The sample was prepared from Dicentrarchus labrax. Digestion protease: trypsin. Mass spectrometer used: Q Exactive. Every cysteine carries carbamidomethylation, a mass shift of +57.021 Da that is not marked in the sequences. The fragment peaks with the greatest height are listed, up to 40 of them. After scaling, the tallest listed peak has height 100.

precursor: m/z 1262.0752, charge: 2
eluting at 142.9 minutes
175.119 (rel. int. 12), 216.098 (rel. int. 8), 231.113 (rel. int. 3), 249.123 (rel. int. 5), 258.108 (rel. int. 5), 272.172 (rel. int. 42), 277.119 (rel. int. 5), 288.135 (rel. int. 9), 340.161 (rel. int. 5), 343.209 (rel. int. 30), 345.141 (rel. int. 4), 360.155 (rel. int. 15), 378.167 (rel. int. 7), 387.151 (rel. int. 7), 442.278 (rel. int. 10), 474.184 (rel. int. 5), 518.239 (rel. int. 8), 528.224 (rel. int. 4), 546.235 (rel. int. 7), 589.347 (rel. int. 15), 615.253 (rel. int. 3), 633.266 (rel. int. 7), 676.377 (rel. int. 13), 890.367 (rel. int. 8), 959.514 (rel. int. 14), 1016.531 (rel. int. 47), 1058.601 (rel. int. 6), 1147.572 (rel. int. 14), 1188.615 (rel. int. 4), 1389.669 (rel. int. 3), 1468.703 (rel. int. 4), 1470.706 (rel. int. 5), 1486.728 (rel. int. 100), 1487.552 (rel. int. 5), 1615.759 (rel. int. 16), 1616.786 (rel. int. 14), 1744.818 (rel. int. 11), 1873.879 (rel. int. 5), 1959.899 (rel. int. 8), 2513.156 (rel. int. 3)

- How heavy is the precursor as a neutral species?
  M = (m/z − 1.00728) × 2 = 2522.136 Da.

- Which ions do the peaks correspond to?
  175.119 y1
272.172 y2
343.209 y3
442.278 y4
589.347 y5
676.377 y6
959.514 y8
1016.531 y9
1147.572 y10
1389.669 y12
1486.728 y13
1615.759 y14
1744.818 y15
1959.899 y17
277.119 b2
378.167 b3
360.155 b3-H2O
546.235 b4-H2O
633.266 b5-H2O
890.367 b7-H2O
249.123 a2
216.098 int. SQ
258.108 int. QE
288.135 int. TW
340.161 int. PQN
345.141 int. SQE
387.151 int. QEE
474.184 int. SQEE
518.239 int. PWSF
528.224 int. PQNMG

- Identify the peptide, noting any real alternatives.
  #1 EFTWSQEEPQNMGPWSFVAPR	99%

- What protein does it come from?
  2-oxoadipate dehydrogenase complex component E1 (A0A8C4IHJ2), residues 864 to 884 (other genes whose proteins hold it: 2).

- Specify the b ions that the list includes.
  b2 and b3.

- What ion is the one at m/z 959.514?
  The peak at m/z 959.514 belongs to y8, i.e. the last 8 residues (PWSFVAPR), charge 1+.